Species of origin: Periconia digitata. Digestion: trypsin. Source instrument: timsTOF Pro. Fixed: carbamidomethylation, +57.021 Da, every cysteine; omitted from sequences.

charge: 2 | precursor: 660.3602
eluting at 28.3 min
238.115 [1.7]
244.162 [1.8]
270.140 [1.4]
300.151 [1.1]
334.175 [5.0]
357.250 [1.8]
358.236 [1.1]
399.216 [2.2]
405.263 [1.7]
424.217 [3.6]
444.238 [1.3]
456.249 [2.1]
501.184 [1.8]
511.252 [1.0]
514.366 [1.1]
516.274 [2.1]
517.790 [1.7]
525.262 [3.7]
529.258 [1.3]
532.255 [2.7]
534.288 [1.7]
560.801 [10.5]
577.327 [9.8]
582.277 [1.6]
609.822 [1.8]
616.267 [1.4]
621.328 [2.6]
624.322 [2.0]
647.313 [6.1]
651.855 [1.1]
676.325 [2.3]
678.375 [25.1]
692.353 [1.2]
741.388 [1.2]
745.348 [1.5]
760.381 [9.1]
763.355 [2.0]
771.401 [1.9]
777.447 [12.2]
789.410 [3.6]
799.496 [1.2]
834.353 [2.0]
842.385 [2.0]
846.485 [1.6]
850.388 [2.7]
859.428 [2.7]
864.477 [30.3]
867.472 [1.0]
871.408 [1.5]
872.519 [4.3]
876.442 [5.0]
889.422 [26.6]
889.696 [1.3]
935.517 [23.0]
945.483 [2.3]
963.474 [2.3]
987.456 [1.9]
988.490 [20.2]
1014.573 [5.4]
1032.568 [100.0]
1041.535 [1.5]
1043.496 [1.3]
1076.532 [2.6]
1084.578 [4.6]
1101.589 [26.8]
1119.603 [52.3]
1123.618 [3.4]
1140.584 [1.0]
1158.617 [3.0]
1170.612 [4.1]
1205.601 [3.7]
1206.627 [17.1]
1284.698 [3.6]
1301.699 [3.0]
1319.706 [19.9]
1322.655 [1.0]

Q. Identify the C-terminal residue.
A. Lysine, K.

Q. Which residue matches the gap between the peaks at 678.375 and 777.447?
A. It works out to 99.072, which fits valine (V) (residue mass 99.068).

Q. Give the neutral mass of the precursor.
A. 1318.706 Da, found by subtracting 1.00728 from the m/z and multiplying the difference by 2.

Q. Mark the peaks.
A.
y(2)	244.162
b(3)-H2O	270.140
int. GYL	334.175
y(3)	357.250
b(5)	456.249
b(6)-H2O	525.262
y(5)	577.327
p-NH3 2+	651.855
y(6)	678.375
y(7)	777.447
y(8)-H2O	846.485
y(8)	864.477
y(9)	935.517
b(10)-H2O	945.483
b(10)	963.474
y(10)-H2O	1014.573
y(10)	1032.568
y(11)-H2O	1101.589
y(11)	1119.603
y(12)	1206.627
p	1319.706

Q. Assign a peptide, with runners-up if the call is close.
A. {"ISSPASVTGYLPK": "almost certain, 99%"}

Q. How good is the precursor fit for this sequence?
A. m/z calculated: 660.3639. Resulting error: -5.6 ppm.

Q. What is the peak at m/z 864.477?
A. Identity of m/z 864.477: y(8) - the last 8 residues (SVTGYLPK), charge 1+.

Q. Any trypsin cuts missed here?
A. No missed sites.

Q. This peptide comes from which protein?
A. Malate dehydrogenase (PDIGIT_LOCUS6296, A0A9W4XIV3), residues 48 to 60.